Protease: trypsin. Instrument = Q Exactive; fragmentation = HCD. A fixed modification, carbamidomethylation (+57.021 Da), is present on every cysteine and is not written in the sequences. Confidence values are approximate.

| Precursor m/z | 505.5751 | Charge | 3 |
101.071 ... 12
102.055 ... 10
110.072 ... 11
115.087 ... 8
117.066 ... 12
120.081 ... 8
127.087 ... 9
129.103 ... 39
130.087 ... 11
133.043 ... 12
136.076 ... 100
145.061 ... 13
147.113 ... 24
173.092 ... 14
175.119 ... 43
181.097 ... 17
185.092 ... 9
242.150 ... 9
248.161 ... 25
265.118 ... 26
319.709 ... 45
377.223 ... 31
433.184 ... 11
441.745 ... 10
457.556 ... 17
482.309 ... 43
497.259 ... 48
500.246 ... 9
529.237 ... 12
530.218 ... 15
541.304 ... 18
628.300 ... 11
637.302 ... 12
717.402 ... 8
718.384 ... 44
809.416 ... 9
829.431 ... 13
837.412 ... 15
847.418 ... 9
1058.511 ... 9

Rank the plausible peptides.
1. SGPSQTSELQHDTK, 0.99

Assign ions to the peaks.
101.07 is Imm-Q, 102.06 is Imm-E, 110.07 is Imm-H, 117.07 is a2, 129.10 is y1-H2O, 130.09 is y1-NH3, 145.06 is b2, 147.11 is y1, 173.09 is y3-H2O++, 248.16 is y2, 457.56 is y12+++, 500.25 is y4, 628.30 is y5, 637.30 is y11++, 1058.51 is y9